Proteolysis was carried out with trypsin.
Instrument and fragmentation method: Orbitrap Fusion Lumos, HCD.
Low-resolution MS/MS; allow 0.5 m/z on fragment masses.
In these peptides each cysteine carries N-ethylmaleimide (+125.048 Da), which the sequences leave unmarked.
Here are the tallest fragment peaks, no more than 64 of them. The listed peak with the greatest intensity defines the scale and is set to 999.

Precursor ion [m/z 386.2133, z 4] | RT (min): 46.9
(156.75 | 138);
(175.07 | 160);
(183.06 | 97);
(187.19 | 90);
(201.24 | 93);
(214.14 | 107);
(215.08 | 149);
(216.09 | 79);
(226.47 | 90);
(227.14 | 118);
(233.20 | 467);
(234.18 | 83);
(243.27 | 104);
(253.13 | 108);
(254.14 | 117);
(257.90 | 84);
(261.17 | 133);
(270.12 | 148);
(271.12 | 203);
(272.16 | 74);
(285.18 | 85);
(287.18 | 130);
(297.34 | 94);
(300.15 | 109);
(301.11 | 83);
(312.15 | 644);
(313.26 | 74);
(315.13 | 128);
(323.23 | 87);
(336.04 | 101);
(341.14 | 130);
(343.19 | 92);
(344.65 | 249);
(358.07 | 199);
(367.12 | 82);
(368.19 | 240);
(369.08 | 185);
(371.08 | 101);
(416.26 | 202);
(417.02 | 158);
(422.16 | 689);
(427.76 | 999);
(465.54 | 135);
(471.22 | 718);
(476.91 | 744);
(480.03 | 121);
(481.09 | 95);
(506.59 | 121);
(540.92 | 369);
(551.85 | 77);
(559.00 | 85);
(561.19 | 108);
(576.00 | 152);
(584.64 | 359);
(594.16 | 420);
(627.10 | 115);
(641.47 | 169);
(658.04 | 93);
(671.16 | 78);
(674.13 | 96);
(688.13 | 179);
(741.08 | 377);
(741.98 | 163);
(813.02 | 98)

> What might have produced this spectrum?
LFIRPLNFNDHR (99%)

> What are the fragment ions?
b7²⁺ 427.76, y11³⁺ 476.91, y2 312.15, a2 233.20, y4 540.92, y9²⁺ 584.64, y5 688.13, y10²⁺ 641.47, y1 175.07, b2 261.17, y8²⁺ 506.59, y5-NH3 671.16

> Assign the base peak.
Ion: b7²⁺. m/z: 427.76. Corresponds to the first 7 residues (LFIRPLN), charge 2+.

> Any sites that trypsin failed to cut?
None.

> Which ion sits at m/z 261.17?
Ion: b2. m/z: 261.17. Corresponds to the first 2 residues (LF), charge 1+.